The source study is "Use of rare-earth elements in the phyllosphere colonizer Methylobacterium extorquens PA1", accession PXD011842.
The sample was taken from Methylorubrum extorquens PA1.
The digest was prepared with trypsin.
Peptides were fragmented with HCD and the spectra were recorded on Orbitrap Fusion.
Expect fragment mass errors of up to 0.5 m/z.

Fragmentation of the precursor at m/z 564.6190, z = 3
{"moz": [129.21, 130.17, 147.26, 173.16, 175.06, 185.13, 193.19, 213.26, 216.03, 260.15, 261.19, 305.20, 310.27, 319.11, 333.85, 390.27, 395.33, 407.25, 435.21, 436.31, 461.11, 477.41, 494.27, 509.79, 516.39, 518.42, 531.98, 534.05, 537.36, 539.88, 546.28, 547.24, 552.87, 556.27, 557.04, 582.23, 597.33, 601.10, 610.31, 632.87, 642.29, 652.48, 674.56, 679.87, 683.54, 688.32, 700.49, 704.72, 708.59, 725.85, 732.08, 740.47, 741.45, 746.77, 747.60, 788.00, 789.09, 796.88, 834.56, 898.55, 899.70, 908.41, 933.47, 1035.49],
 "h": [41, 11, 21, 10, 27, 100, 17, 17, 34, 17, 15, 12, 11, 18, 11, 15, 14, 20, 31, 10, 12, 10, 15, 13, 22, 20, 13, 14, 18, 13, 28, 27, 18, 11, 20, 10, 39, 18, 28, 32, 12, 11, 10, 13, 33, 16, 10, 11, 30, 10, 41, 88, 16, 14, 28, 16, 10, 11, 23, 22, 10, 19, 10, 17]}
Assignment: VINTASAHSM[Oxidation]VASPYK (prob. 99%)
Modified residues: oxidation on M10
Molecular formula: C73H118N20O24S
Calculated monoisotopic mass: 1690.8349 Da
Precursor error: +0.2 ppm
Intensity explained: 40%
Bonds covered: 11 of 15
Measured neutral mass: 1690.835 Da
Order not shown by the fragments: S6-A7, S9-A12
Fragment ions:
y1	147.26
y2	310.27
y3	407.25
y4	494.27
y8	898.55
y9	1035.49
y9++	518.42
y11++	597.33
y12++	632.87
y13++	683.54
y14++	740.47
y15++	796.88
y15+++	531.98
b2	213.26
y1-H2O	129.21
y3-NH3	390.27
a2	185.13
y8 isotope	899.70